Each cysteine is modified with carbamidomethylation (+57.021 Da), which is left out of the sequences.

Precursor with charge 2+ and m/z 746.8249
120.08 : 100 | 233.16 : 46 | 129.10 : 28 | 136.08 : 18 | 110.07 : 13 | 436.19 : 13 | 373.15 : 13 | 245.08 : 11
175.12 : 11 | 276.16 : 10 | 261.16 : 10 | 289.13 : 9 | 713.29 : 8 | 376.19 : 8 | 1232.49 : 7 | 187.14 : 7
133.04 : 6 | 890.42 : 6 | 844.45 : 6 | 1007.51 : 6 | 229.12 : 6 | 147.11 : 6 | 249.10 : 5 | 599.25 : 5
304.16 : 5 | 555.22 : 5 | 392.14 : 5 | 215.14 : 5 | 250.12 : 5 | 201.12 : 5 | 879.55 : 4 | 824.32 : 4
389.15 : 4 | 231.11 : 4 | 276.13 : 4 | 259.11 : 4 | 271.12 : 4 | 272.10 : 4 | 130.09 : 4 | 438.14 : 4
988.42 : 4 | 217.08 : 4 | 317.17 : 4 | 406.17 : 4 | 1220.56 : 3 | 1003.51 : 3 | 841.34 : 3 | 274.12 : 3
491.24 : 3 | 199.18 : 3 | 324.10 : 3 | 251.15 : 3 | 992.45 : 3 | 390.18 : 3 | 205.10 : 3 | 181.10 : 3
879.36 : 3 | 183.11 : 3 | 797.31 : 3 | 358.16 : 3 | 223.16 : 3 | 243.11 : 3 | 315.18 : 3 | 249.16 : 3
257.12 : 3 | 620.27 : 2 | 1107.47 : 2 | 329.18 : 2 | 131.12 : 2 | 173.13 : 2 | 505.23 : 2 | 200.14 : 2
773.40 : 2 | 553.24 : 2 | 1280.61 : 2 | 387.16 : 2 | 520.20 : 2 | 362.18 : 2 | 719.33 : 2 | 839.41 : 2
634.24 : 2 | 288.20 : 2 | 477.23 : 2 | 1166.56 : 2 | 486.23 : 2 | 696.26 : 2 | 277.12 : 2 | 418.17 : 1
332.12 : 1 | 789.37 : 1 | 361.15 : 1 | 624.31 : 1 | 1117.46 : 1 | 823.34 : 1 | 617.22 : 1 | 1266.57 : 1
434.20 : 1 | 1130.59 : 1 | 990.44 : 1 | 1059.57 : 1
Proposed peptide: FLDEFQNYCKE (prob. 99%)
Modifications: only the fixed ones | Calculated monoisotopic mass: 1491.6340 Da | Mass error: +0.8 ppm | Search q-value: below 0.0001 | Protein's organism: Schistosoma mansoni | Residues the ladder does not order: F1-L2, K10-E11
Marked peaks:
mz,ion
276.16,y_2
436.19,y_3
599.25,y_4
713.29,y_5
841.34,y_6
988.42,y_7
1117.46,y_8
1232.49,y_9
261.16,b_2
376.19,b_3
505.23,b_4
418.17,y_3-H2O
696.26,y_5-NH3
823.34,y_6-H2O
824.32,y_6-NH3
233.16,a_2
477.23,a_4
201.12,internal-LD-CO
217.08,internal-DE-CO
229.12,internal-LD
243.11,internal-QN
245.08,internal-DE
259.11,internal-EF-H2O
276.13,internal-FQ
277.12,internal-EF
289.13,internal-CK
324.10,internal-YC
358.16,internal-LDE
390.18,internal-FQN
392.14,internal-DEF
406.17,internal-QNY
438.14,internal-NYC
520.20,internal-DEFQ
553.24,internal-FQNY
120.08,Imm-F
133.04,Imm-C(cam)
136.08,Imm-Y

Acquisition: The sample under study is from Schistosoma mansoni. Conditions of this sample: material: male head; time: adult, 45 days after mouse infection; sex: male. Digest: trypsin.